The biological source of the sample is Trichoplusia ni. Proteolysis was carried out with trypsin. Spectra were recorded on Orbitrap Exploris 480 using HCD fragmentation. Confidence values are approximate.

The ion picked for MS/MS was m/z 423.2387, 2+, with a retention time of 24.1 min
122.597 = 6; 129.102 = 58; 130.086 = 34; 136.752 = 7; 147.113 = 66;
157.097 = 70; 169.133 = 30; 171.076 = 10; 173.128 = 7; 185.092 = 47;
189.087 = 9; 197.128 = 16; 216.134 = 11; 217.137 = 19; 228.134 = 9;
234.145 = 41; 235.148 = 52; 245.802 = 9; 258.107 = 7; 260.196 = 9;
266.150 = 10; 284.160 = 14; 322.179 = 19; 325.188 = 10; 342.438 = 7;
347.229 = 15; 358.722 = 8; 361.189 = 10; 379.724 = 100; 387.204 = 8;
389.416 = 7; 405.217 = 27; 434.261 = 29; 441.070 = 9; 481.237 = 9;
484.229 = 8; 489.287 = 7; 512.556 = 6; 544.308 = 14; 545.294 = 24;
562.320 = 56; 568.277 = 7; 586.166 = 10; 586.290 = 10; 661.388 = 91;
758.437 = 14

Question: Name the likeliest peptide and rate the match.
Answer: SPVQSSIK
Confidence: 99%
Could also be: none

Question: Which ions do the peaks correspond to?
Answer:
| m/z | ion |
|---|---|
| 147.113 | y1+ +K |
| 260.196 | y2+ +I |
| 347.229 | y3+ +S |
| 434.261 | y4+ +S |
| 562.320 | y5+ +Q |
| 661.388 | y6+ +V |
| 758.437 | y7+ +P |
| 379.724 | y7++ |
| 185.092 | b2+ +SP |
| 284.160 | b3+ +V |
| 129.102 | y1-H2O+ |
| 130.086 | y1-NH3+ |
| 544.308 | y5-H2O+ |
| 545.294 | y5-NH3+ |
| 266.150 | b3-H2O+ |
| 481.237 | b5-H2O+ |
| 568.277 | b6-H2O+ |
| 157.097 | a2+ |
| 169.133 | PV-CO internal |
| 197.128 | PV internal |
| 228.134 | VQ internal |
| 325.188 | PVQ internal |